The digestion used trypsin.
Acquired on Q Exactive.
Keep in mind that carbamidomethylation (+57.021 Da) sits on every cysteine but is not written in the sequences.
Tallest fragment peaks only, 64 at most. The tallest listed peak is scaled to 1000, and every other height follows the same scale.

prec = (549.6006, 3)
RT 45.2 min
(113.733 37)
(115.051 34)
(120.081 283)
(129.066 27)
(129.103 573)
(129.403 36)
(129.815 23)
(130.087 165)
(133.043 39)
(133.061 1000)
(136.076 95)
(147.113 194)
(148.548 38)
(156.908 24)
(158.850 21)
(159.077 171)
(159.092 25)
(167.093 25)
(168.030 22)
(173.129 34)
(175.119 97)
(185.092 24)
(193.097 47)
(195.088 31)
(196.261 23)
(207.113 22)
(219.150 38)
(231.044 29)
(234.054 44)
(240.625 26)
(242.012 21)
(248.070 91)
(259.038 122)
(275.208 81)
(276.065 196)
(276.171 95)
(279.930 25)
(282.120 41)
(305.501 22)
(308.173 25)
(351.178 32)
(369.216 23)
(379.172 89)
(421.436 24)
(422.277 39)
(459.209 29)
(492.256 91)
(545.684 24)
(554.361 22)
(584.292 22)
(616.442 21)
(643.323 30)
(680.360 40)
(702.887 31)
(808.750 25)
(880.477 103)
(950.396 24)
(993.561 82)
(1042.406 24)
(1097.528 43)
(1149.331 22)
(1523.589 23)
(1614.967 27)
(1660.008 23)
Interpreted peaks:
120.08,imm(F)
129.10,y1-H2O
130.09,y1-NH3
133.04,imm(C(cam))
147.11,y1
248.07,a2
275.21,y2
276.07,b2
282.12,SGH internal
308.17,GHL internal
379.17,PSGH internal
422.28,y3
459.21,TVEE internal
492.26,PSGHL internal
680.36,y5
880.48,y7
993.56,y8
Candidate: DCPSGHLTVEEFKK
Probability correct: 99%
Modified residues: only the fixed ones
Theoretical neutral mass: 1645.7770 Da
Error: +1.8 ppm
Matched intensity: 44%
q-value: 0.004
Neutral mass: 1645.780 Da
Order taken from the database: D1-C2, P3-H6, T8-V9